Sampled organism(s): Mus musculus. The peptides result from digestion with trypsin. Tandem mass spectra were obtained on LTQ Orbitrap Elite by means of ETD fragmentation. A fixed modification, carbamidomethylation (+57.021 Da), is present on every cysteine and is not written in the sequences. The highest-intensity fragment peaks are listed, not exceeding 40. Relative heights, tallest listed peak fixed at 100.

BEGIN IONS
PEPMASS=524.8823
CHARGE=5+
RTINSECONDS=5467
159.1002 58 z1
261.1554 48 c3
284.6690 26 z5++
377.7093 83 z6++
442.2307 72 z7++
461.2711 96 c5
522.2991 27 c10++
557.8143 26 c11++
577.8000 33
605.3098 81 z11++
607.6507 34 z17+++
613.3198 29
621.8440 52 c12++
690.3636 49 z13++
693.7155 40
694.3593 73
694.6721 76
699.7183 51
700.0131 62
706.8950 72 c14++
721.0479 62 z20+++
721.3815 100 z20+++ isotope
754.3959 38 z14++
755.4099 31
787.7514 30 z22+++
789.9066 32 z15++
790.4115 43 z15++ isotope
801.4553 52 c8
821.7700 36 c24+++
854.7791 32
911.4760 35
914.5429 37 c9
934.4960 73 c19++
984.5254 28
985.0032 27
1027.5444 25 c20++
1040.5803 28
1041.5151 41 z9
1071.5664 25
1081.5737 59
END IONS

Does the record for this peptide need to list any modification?
Negative.

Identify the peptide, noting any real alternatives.
VGSSLRPSLEAQAVAPSAEWSKPPR (99%)

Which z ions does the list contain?
z1, z5, z6, z7, z9, z11, z13, z14, z15, z17, z20 and z22.

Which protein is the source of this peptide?
Protein bassoon (Bsn, O88737), residues 740 to 764.